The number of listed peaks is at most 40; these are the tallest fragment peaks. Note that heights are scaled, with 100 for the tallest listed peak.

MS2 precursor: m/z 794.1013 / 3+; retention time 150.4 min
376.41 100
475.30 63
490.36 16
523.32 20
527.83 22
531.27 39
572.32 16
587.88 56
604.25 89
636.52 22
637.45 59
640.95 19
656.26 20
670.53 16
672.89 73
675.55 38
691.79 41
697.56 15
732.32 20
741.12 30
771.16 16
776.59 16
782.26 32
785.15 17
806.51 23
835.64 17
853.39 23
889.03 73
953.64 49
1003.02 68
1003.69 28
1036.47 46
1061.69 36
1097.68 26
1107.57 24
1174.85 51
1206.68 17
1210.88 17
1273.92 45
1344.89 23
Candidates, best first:
1) (tmt)-AGTIFDNIIVAN(deam)DMAEVK(tmt) (confidence 0.95)
Monoisotopic mass: 2379.2761 Da; Mass error: +2.5 ppm; Explained intensity: 68%; Taxon: Paratrimastix pyriformis; Observed mass: 2379.282 Da
Interpreted peaks:
376.41 100 y1
475.30 63 y2
490.36 16 unassigned
523.32 20 unassigned
527.83 22 unassigned
531.27 39 unassigned
572.32 16 b4
587.88 56 b9^2
604.25 89 y9^2 or y3
636.52 22 unassigned
637.45 59 b10^2
640.95 19 unassigned
656.26 20 unassigned
670.53 16 unassigned
672.89 73 b11^2
675.55 38 y4
691.79 41 unassigned
697.56 15 unassigned
732.32 20 unassigned
741.12 30 unassigned
771.16 16 unassigned
776.59 16 unassigned
782.26 32 unassigned
785.15 17 unassigned
806.51 23 y5
835.64 17 unassigned
853.39 23 b14^2
889.03 73 b15^2
953.64 49 b16^2
1003.02 68 b17^2
1003.69 28 unassigned
1036.47 46 y7
1061.69 36 b8
1097.68 26 unassigned
1107.57 24 y8
1174.85 51 b9
1206.68 17 y9
1210.88 17 unassigned
1273.92 45 b10
1344.89 23 b11

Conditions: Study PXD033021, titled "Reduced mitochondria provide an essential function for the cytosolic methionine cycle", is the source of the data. organism=Paratrimastix pyriformis. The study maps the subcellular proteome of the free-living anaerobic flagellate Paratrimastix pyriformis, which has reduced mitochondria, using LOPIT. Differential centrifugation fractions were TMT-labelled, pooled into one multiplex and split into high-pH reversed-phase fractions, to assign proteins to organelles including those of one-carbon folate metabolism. Experimental condition: material: cells; tmt channels: differential centrifugation subcellular fractions (LOPIT). Proteins were subjected to digestion with trypsin. Instrument: Orbitrap Fusion; fragmentation: CID. MS2 resolution: low (0.5 m/z tolerance).